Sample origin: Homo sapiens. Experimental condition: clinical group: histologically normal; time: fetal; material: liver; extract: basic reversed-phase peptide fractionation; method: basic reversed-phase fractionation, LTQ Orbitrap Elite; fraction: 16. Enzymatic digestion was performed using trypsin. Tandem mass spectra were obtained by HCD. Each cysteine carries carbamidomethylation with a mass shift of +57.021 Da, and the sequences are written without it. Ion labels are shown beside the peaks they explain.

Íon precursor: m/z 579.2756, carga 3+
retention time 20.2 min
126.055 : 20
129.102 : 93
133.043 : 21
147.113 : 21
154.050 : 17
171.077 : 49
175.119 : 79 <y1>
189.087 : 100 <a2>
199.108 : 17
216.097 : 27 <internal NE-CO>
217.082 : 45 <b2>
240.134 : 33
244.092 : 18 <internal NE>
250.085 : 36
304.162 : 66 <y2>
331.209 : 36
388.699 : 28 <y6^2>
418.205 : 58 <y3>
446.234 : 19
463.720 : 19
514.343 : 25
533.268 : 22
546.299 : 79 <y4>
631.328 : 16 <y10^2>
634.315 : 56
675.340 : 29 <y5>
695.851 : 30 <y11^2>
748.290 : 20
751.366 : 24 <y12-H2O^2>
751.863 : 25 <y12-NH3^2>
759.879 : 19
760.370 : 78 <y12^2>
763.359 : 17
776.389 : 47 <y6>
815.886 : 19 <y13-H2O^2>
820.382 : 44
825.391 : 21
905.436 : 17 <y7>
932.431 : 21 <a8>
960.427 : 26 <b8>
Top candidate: SEEERVTETQ[+0.9840]KNER, almost certain, 98%
Chemical formula: C68H114N22O31
Theoretical neutral mass: 1734.8020 Da
Precursor error: +1.7 ppm
Intensity explained: 58%
From protein: Radixin (RDX, P35241)
Position in protein: 510-523
Order not shown by the fragments: S1-E2, R5-T7